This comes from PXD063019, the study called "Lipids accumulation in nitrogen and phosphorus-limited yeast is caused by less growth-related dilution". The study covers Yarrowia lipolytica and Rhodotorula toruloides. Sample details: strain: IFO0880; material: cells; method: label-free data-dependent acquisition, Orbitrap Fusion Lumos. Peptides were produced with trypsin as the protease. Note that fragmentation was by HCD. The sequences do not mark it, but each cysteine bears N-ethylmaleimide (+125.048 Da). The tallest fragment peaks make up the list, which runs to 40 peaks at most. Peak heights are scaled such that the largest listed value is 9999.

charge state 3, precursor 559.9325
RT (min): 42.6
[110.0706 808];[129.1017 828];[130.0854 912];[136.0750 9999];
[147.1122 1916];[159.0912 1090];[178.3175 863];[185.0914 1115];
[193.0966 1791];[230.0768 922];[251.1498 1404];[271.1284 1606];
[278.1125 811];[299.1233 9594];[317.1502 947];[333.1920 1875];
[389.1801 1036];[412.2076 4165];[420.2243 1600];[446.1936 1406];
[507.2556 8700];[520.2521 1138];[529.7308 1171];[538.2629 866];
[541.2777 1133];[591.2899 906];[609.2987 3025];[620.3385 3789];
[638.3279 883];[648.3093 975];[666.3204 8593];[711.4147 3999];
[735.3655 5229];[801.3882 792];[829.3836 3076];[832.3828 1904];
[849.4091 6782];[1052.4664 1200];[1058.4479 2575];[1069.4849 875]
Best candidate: IHGETAGYNDISSWK (prob. 99%)
Mods: none
Theoretical neutral mass: 1676.7794 Da
Precursor mass error: -2.2 ppm
Bonds covered: 11 of 14
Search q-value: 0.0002
Measured neutral mass: 1676.776 Da
Residues whose order the peaks leave open: I1-H2, G3-T5
Peak labels:
* 136.0750 = imm(Y)
* 507.2556 = y(4)
* 666.3204 = b(7)
* 849.4091 = y(7)
* 735.3655 = y(6)
* 620.3385 = y(5)
* 829.3836 = b(8)
* 609.2987 = b(6)
* 1058.4479 = b(10)
* 147.1122 = y(1)
* 832.3828 = y(7)-NH3
* 333.1920 = y(2)
* 420.2243 = y(3)
* 251.1498 = b(2)
* 1052.4664 = y(9)-NH3
* 529.7308 = b(10)^2
* 520.2521 = b(5)-H2O
* 159.0912 = imm(W)
* 648.3093 = b(7)-H2O
* 230.0768 = int. ND
* 130.0854 = y(1)-NH3
* 591.2899 = b(6)-H2O
* 638.3279 = a(7)
* 1069.4849 = y(9)
* 538.2629 = b(5)
* 129.1017 = y(1)-H2O
* 278.1125 = int. YN
* 110.0706 = imm(H)
* 801.3882 = a(8)